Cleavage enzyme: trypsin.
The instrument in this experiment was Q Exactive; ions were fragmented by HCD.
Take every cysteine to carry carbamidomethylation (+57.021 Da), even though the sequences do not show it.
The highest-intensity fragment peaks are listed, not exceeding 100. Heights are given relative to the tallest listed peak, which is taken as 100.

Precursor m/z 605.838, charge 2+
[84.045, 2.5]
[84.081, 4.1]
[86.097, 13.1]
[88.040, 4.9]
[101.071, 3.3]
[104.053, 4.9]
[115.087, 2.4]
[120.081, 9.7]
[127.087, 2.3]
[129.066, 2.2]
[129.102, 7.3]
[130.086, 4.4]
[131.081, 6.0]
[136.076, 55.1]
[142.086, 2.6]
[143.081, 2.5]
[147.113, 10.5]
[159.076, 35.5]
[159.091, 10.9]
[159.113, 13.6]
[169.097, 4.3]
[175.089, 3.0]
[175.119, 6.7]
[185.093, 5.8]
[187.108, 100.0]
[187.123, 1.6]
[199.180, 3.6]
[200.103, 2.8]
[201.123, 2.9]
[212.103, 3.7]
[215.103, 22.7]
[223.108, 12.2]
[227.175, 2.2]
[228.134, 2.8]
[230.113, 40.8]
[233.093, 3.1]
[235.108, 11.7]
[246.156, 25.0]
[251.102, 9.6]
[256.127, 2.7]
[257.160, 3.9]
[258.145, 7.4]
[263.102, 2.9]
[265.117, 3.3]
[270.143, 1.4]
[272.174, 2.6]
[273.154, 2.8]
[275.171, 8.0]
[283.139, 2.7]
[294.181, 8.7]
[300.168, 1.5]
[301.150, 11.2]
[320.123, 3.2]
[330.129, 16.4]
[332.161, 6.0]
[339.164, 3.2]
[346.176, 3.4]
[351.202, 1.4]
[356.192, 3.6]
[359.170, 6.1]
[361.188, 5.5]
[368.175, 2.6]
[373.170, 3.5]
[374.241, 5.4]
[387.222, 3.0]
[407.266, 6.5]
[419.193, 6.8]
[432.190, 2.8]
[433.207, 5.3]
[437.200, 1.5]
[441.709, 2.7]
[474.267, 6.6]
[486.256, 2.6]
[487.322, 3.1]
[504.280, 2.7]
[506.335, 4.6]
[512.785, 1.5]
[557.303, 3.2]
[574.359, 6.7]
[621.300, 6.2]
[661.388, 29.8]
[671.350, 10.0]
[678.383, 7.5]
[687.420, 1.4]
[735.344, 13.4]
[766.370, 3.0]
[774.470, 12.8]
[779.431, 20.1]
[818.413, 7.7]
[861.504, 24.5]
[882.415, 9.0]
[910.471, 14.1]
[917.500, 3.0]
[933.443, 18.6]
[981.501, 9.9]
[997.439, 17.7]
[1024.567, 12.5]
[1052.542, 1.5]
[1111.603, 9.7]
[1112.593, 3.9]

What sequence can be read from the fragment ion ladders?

Since the precursor at m/z 605.838 has charge 2+, its neutral mass is 1209.661 Da.

y ions read from the C-terminal end; the starting point is water plus a proton (19.018):
y1 147.113: +128.095 = K
y2 275.171: +128.058 = Q
y3 374.241: +99.070 = V
y4 487.322: +113.081 = L/I
y5 574.359: +87.037 = S
y6 661.388: +87.029 = S
y7 774.470: +113.082 = L/I
y8 861.504: +87.034 = S
y9 1024.567: +163.063 = Y
y10 1111.603: +87.036 = S
Step from the final y ion to the whole peptide (MH+): 99.07 = V

Beginning at a proton (1.007), read the b ions from the N-terminus:
b2 187.108: +186.101 = tentatively S + V, order unknown
b4 437.200: +250.092 = tentatively S + Y, order unknown

Match = VSYSISSLVQK, mass (calc.) = 1209.661 Da. The ladders do not distinguish L from I.

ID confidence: 99%
Fragment ions: 84.045: imm(Q-NH3), 84.081: imm(K-NH3), 86.097: imm(L/I), 101.071: imm(Q), 129.102: y1-H2O, 130.086: y1-NH3, 136.076: imm(Y), 147.113: y1, 159.113: a2, 169.097: b2-H2O, 187.108: b2, 257.160: y2-H2O, 258.145: y2-NH3, 275.171: y2, 332.161: b3-H2O, 374.241: y3, 387.222: internal-SSLV, 419.193: b4-H2O, 437.200: b4, 487.322: y4, 504.280: y9-NH3++, 512.785: y9++, 574.359: y5, 661.388: y6, 774.470: y7, 861.504: y8, 1024.567: y9, 1111.603: y10